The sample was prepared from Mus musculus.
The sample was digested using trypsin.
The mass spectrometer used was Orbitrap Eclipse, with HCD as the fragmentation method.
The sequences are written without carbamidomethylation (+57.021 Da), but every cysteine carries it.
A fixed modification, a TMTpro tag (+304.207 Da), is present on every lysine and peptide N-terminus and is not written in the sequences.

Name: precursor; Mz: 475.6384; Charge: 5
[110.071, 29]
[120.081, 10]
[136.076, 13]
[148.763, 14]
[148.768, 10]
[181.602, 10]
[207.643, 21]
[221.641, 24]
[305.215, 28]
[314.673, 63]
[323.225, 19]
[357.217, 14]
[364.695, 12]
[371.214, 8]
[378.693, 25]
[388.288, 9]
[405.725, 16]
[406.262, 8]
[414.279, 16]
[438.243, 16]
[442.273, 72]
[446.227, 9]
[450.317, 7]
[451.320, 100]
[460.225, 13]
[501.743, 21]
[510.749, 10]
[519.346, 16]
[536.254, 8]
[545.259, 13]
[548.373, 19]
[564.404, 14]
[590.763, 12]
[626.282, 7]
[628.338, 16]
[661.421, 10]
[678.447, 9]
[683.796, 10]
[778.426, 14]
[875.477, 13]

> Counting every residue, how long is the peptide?
15 residues.

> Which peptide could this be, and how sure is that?
HPGCYTCADCGLNLK 99%

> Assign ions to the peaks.
ion	m/z
y1	451.320
y2	564.404
y3	678.447
b1	442.273
b1 2+	221.641
b4 2+	378.693
b5 2+	460.225
b6 2+	510.749
b7 2+	590.763
b8 2+	626.282
b9 2+	683.796
y3-NH3	661.421
b6-H2O 2+	501.743
a1	414.279
imm. H	110.071
imm. Y	136.076
tag ion	305.215